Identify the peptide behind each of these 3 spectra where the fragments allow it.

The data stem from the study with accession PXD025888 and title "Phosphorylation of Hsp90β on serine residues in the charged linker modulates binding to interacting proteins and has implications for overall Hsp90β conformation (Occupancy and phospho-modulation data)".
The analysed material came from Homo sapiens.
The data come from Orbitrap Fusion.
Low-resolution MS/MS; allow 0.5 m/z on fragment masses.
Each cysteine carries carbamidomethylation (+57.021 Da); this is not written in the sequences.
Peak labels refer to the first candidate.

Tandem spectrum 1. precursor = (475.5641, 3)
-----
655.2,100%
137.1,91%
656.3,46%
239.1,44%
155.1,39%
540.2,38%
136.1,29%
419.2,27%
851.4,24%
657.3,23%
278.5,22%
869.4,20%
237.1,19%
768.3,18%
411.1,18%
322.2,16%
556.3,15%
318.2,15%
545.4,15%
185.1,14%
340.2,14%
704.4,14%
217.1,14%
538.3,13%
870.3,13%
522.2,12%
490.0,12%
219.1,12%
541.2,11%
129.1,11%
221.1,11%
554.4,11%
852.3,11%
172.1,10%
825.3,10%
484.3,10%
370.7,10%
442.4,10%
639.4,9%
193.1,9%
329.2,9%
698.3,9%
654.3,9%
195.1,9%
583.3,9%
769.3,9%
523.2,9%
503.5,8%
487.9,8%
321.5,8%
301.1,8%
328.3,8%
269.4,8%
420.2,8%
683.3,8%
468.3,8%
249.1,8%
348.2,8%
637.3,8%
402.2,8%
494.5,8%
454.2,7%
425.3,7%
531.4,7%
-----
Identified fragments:
136.1: imm(Y)
137.1: y1-H2O
155.1: y1
217.1: a2
301.1: y2-NH3
318.2: y2
328.3: b5^2
329.2: y5^2
402.2: y3-NH3
411.1: b3
419.2: y3
420.2: y3 iso1
522.2: b4-H2O
538.3: y4-H2O
540.2: b4
541.2: b4 iso1
554.4: b9^2
556.3: y4
637.3: b5-H2O
655.2: b5 or y10^2
768.3: b6
769.3: b6 iso1
851.4: b7-H2O
852.3: b7-H2O iso1
869.4: b7
870.3: b7 iso1
Best match: DER[Label:13C(6)15N(4)]EDITHTYK[Label:13C(6)15N(2)]
Match confidence: near certain
Next best: none found
Molecular formula: C47[13C]12H91N11[15N]6O23 | Bond coverage: 8 of 10 | Protein match: Protein-glutamine gamma-glutamyltransferase 2 (TGM2, P21980) | Protein positions: 434-444 | Species: Homo sapiens | Measured neutral mass: 1423.670 Da

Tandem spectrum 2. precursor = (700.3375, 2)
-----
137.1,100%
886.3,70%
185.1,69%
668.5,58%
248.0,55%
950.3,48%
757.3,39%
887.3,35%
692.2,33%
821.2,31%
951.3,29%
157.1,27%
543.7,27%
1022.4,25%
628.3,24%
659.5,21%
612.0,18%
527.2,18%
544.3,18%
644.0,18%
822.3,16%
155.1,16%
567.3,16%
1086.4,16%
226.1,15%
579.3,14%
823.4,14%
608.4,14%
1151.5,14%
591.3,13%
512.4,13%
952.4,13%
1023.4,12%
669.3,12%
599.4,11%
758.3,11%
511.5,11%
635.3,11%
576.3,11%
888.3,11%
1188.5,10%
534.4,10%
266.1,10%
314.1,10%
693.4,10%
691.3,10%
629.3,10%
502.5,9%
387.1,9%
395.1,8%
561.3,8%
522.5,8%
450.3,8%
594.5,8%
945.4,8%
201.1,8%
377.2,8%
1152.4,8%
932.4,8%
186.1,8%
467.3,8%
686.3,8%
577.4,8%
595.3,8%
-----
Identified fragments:
157.1: a2
185.1: y1 or b2
314.1: b3
387.1: y3
450.3: b4
534.4: y4
543.7: y9^2
561.3: b5-H2O
579.3: b5
591.3: y5
608.4: y10^2 or b11^2
644.0: y11^2
692.2: y6
693.4: y6 iso1
821.2: y7
822.3: y7 iso1
932.4: y8-H2O
950.3: y8
951.3: y8 iso1
1086.4: y9
Best match: LAEK[Label:13C(6)15N(2)]EETGM[Oxidation]AMR[Label:13C(6)15N(4)]
Match confidence: likely
Next best: LAEK[Label:13C(6)15N(2)]EETGMAM[Oxidation]R[Label:13C(6)15N(4)] [long shot]
The site of the modification is ambiguous.
Protein match: Protein-glutamine gamma-glutamyltransferase 2 (TGM2, P21980) | Protein positions: 465-476 | Species: Homo sapiens | Measured neutral mass: 1398.660 Da

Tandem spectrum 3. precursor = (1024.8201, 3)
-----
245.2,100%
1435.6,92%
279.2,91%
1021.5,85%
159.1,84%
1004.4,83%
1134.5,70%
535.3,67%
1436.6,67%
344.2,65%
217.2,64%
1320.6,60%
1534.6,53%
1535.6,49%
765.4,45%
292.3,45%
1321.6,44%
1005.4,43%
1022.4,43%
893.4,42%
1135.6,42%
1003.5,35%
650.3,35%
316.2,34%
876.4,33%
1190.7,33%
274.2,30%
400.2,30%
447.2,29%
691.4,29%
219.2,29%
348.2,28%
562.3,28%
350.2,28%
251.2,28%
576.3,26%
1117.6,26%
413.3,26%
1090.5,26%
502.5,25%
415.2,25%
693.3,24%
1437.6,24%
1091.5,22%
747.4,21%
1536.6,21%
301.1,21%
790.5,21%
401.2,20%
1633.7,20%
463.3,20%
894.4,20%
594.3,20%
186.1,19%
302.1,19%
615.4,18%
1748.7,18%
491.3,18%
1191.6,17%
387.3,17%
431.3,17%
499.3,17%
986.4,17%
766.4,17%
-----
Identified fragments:
159.1: imm(W)
251.2: a2
274.2: y2-H2O
279.2: b2
292.3: y2
350.2: b3
447.2: b4
535.3: y5
576.3: b5-H2O
594.3: b5
650.3: y6
693.3: b6
747.4: y7-H2O
765.4: y7
766.4: y7 iso1
876.4: y23^3 or y8-NH3
893.4: y8
894.4: y8 iso1
1003.5: y9-H2O
1004.4: y9-NH3
1005.4: y9-NH3 iso1
1021.5: y9
1022.4: y9 iso1
1090.5: b19^2
1134.5: y10
1135.6: y10 iso1
1190.7: y21^2
1320.6: y11
1321.6: y11 iso1
1435.6: y12
1436.6: y12 iso1
1534.6: y13
1535.6: y13 iso1
1633.7: y14
1748.7: y15
Best match: YDAPFVFAEVNADVVDWIQQDDGSVHK[Label:13C(6)15N(2)]
Match confidence: near certain
Next best: none found
Molecular formula: C133[13C]6H198N32[15N]2O45 | Bond coverage: 17 of 26 | Protein match: Protein-glutamine gamma-glutamyltransferase 2 (TGM2, P21980) | Protein positions: 388-414 | Species: Homo sapiens | Measured neutral mass: 3071.438 Da